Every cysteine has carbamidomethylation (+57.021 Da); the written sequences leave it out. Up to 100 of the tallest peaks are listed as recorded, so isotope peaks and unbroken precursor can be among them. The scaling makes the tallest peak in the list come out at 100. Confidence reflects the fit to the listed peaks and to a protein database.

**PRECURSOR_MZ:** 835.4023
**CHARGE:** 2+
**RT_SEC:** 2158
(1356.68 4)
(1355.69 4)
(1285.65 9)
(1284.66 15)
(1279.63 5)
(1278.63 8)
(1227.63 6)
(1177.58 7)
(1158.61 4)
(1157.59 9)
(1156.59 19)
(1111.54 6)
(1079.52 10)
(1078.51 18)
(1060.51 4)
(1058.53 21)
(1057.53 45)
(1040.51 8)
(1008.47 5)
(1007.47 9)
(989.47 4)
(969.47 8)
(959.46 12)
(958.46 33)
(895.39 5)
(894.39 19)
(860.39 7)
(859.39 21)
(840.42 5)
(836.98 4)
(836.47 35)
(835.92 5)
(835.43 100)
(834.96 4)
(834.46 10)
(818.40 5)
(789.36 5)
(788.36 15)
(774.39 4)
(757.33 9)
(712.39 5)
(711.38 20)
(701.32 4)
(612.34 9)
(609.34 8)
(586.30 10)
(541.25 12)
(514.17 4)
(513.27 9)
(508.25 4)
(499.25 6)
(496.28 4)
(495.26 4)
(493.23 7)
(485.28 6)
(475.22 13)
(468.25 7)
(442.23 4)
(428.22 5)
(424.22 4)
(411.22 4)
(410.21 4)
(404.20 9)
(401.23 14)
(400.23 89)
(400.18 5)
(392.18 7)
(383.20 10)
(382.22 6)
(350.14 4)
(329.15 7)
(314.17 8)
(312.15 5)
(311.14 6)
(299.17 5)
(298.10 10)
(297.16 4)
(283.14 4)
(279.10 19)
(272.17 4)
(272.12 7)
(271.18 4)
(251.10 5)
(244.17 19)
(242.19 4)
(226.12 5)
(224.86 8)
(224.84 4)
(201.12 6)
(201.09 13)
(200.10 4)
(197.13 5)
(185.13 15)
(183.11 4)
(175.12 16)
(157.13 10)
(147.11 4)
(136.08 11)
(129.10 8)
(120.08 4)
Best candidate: YDITVALHTDHCPK
Est. probability: 0.99
Chemical formula: C73H112N20O23S
Share of listed intensity explained: 22%
Protein match: Fructose-bisphosphate aldolase (fbaA, A0ABY6I8X1)
Annotation:
- y1-H2O, 129.10
- imm(Y), 136.08
- y1, 147.11
- y2, 244.17
- a2, 251.10
- b2, 279.10
- b3, 392.18
- y3, 404.20
- b4-H2O, 475.22
- b4, 493.23
- int TDHC, 514.17
- y4, 541.25
- y6, 757.33
- y7, 894.39
- y7 isotope, 895.39
- y8-H2O, 989.47
- y8, 1007.47
- y8 isotope, 1008.47
- y9-H2O, 1060.51
- y9, 1078.51
- y9 isotope, 1079.52
- b10-H2O, 1111.54
- y10, 1177.58
- y11, 1278.63
- y11 isotope, 1279.63
Probable co-eluting peptide: LAEAGAVVVASDADPQR (2+), giving y1 175.12, b2 185.13, b3 314.17, y3 400.23, b5 442.23, b6 513.27, y5 586.30, y6 701.32, y7 788.36, y8 859.39, y9 958.46, y10 1057.53, y11 1156.59, y12 1227.63, y13 1284.66, y14 1355.69

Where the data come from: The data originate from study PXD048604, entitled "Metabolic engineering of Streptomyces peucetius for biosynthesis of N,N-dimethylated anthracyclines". The sample under study is from Streptomyces peucetius subsp. caesius. Protein cleavage by trypsin. MS/MS on Q Exactive HF, fragmentation by HCD.